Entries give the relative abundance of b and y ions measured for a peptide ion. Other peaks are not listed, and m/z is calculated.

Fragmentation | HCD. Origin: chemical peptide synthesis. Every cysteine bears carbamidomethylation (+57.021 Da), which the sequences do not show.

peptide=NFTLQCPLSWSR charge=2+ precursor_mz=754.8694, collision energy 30
175.119 7 y1
262.119 53 b2
262.151 13 y2
363.166 29 b3
373.203 4 y6^2
448.230 13 y3
453.219 3 y7^2
476.250 4 b4
517.248 7 y8^2
535.262 18 y4
573.790 2 y9^2
604.309 5 b5
648.346 4 y5
745.399 95 y6
764.340 4 b6
905.430 100 y7
1033.488 92 y8
1146.572 54 y9
1247.620 55 y10

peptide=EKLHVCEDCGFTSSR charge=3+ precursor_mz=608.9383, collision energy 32
175.119 13 y1
225.619 2 y4^2
258.145 5 b2
262.151 8 y2
299.153 3 y5^2
349.183 37 y3
371.229 5 b3
384.197 1 b6^2
407.679 4 y7^2
448.718 1 b7^2
450.231 100 y4
506.232 10 b8^2
508.288 13 b4
586.247 2 b9^2
597.299 41 y5
607.356 10 b5
614.758 3 b10^2
654.321 85 y6
727.793 4 y12^2
767.387 2 b6
784.335 5 y13^2
814.351 27 y7
896.429 3 b7
929.378 15 y8
1011.456 6 b8
1058.421 6 y9
1171.487 1 b9
1218.451 4 y10
1228.509 4 b10
1317.520 2 y11

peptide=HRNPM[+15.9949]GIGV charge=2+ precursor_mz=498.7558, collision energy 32
118.086 8 y1
175.108 31 y2
253.135 6 b4^2
288.192 4 y3
294.167 20 b2
326.653 33 b5^2
345.213 1 y4
355.164 100 b6^2
408.210 49 b3
411.706 44 b7^2
440.216 35 b8^2
492.249 1 y5
505.263 2 b4
589.301 10 y6
652.298 11 b5
703.344 2 y7
709.320 38 b6
822.404 13 b7
859.445 8 y8
879.425 7 b8

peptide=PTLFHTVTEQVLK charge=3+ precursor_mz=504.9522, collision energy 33
147.113 71 y1
199.108 43 b2
244.166 2 y4^2
260.197 61 y2
298.663 66 b5^2
312.192 16 b3
349.187 47 b6^2
359.265 17 y3
398.721 5 b7^2
449.245 8 b8^2
459.260 16 b4
459.269 16 y8^2
487.324 17 y4
513.766 19 b9^2
527.798 61 y9^2
577.796 41 b10^2
596.319 23 b5
601.332 29 y10^2
616.366 17 y5
627.330 5 b11^2
657.874 24 y11^2
697.367 8 b6
708.398 68 y12^2
717.414 100 y6
796.435 11 b7
816.483 54 y7
897.483 5 b8
917.530 53 y8
1026.526 12 b9
1054.589 15 y9
1154.584 20 b10
1201.658 8 y10

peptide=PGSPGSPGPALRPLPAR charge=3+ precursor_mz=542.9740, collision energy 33
155.081 34 b2
172.108 1 y3^2
175.119 8 y1
242.114 44 b3
339.166 1 b4
343.209 1 y3
396.188 1 b5
483.220 1 b6
495.814 4 y9^2
524.325 4 y10^2
553.346 4 y5
572.851 48 y11^2
616.367 22 y12^2
644.878 29 y13^2
693.404 100 y14^2
736.920 22 y15^2
765.431 43 y16^2

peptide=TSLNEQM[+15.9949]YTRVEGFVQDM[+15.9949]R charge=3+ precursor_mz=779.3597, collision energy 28
175.119 5 y1
189.087 41 b2
302.171 5 b3
322.154 35 y2
416.214 5 b4
545.257 13 b5
565.240 21 y4
620.785 5 b10^2
626.809 17 y10^2
670.319 6 b11^2
673.315 5 b6
677.333 21 y11^2
758.864 36 y12^2
832.382 36 y13^2
868.398 30 y7
896.411 65 y14^2
960.933 64 y15^2
997.441 17 y8
1017.954 100 y16^2
1074.496 36 y17^2
1096.509 6 y9
1118.012 6 y18^2

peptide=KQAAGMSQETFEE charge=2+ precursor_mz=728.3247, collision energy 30
148.060 74 y1
257.161 14 b2
328.198 33 b3
337.668 4 b7^2
399.235 41 b4
401.697 4 b8^2
424.171 41 y3
456.257 19 b5
466.219 20 b9^2
516.743 36 b10^2
525.219 14 y4
587.297 88 b6
674.329 34 b7
782.320 5 y6
802.388 47 b8
869.352 5 y7
931.430 71 b9
1032.478 100 b10
1179.546 84 b11
1308.589 14 b12

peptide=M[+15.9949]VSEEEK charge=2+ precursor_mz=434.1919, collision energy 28
147.113 24 y1
247.111 7 b2
276.155 22 y2
534.241 16 y4
621.273 100 y5
720.341 7 y6

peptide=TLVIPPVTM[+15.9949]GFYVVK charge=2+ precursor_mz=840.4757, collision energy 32
147.113 5 y1
215.139 100 b2
246.181 6 y2
314.207 89 b3
345.250 1 y3
427.292 5 b4
480.747 1 y8^2
508.313 2 y4
524.344 1 b5
578.807 10 y10^2
627.334 92 y11^2
655.381 1 y5
683.876 1 y12^2
712.403 3 y6
859.438 2 y7
960.486 5 y8
1059.554 2 y9
1156.607 12 y10
1172.638 1 b11
1253.660 70 y11
1366.744 3 y12
1465.812 1 y13

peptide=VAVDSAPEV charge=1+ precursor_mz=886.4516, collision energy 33
118.086 1 y1
171.113 20 b2
247.129 7 y2
270.181 5 b3
344.182 100 y3
385.208 6 b4
415.219 8 y4
472.240 5 b5
543.277 4 b6